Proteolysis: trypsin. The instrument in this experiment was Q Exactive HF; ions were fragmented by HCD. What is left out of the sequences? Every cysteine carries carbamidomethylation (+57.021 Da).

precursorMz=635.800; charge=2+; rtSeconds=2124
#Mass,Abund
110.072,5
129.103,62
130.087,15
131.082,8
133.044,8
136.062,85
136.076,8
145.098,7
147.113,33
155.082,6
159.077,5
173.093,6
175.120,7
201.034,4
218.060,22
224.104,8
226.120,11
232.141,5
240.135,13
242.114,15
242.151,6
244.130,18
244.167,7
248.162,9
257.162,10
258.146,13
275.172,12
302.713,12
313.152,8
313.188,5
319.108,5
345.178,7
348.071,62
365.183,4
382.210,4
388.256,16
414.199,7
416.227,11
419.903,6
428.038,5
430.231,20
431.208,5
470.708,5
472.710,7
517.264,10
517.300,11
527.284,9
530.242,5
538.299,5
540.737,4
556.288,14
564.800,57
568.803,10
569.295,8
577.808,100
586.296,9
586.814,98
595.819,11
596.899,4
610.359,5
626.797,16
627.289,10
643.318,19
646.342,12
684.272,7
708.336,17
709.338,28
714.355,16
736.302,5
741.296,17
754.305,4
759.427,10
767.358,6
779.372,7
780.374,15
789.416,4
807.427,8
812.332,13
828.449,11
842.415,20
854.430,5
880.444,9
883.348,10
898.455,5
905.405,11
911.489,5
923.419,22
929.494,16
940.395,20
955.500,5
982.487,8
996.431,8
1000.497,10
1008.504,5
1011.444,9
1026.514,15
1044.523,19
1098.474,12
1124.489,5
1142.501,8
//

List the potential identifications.
KDTS(+79.97)LEELQK 98%

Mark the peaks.
129.103 → y1-H2O
130.087 → y1-NH3
147.113 → y1
226.120 → b2-H2O
244.130 → b2
257.162 → y2-H2O
258.146 → y2-NH3
275.172 → y2
345.178 → b3
388.256 → y3
414.199 → b4-H3PO4
517.300 → y4
527.284 → b5-H3PO4
586.814 → precursor-H3PO4 2+
626.797 → precursor-H2O 2+
627.289 → precursor-NH3 2+
646.342 → y5
754.305 → b6
759.427 → y6
828.449 → y7-H3PO4
883.348 → b7
898.455 → b8-H3PO4
929.494 → y8-H3PO4
996.431 → b8
1026.514 → b9-H3PO4
1044.523 → y9-H3PO4
1124.489 → b9
1142.501 → y9